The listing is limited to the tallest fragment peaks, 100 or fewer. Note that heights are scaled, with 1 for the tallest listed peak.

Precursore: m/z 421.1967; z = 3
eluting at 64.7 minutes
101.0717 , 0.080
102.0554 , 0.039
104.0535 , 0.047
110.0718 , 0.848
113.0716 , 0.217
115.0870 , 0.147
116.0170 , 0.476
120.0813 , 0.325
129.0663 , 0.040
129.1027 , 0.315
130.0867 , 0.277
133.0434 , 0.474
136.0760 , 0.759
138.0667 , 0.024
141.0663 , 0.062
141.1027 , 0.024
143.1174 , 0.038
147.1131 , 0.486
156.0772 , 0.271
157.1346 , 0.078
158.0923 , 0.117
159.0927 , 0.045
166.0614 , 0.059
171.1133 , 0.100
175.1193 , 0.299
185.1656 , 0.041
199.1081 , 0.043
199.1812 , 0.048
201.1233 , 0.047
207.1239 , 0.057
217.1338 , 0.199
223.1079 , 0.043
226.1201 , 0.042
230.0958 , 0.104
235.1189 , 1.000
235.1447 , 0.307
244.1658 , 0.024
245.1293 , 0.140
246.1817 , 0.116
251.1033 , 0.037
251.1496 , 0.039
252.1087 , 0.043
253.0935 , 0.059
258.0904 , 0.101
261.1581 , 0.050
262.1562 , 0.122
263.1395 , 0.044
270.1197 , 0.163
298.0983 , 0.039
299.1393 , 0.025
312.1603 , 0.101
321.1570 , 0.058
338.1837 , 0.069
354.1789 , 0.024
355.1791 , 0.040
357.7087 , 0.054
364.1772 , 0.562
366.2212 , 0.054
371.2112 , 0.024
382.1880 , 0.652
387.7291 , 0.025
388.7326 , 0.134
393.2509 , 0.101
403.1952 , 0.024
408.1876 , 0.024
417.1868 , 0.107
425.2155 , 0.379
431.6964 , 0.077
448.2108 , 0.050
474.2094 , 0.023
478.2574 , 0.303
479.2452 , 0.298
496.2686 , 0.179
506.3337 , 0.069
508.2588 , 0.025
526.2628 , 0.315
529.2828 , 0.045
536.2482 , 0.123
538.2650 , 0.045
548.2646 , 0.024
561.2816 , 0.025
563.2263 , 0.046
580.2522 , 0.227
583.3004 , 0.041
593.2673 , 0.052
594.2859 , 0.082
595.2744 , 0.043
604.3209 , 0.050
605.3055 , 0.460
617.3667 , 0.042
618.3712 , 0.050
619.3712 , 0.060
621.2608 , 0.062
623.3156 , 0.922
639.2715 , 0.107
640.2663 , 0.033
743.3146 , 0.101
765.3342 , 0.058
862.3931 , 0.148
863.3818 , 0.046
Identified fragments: y1 175.1193, y2 338.1837, y3 425.2155, y4 526.2628, y5 623.3156, y5^2+ 312.1603, b2 235.1189, b3 382.1880, b4 479.2452, b5 639.2715, y1-NH3 158.0923, y2-NH3 321.1570, y3-NH3 408.1876, y5-H2O 605.3055, y6-H2O 765.3342, y7-H2O 862.3931, y7-H2O^2+ 431.6964, b3-H2O 364.1772, b5-H2O 621.2608, a2 207.1239, internal PT-CO 171.1133, internal PT 199.1081, internal PF-CO 217.1338, internal SY-CO 223.1079, internal PC(cam)-CO 230.0958, internal PF 245.1293, internal SY 251.1033, internal PC(cam) 258.0904, immonium H 110.0718, immonium F 120.0813, immonium C(cam) 133.0434, immonium Y 136.0760
Peptide matches:
1. HPFPC(cam)PTSYR | 99%
Chemical formula: C57H80N16O15S | Matched intensity: 59% | Cleavages seen: 8 of 9 | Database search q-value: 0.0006

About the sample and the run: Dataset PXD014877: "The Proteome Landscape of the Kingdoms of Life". Recorded for this sample: organism: Gallus gallus; fraction: high-pH fraction 7. Digestion protease: trypsin. Data were collected with HCD fragmentation on Q Exactive.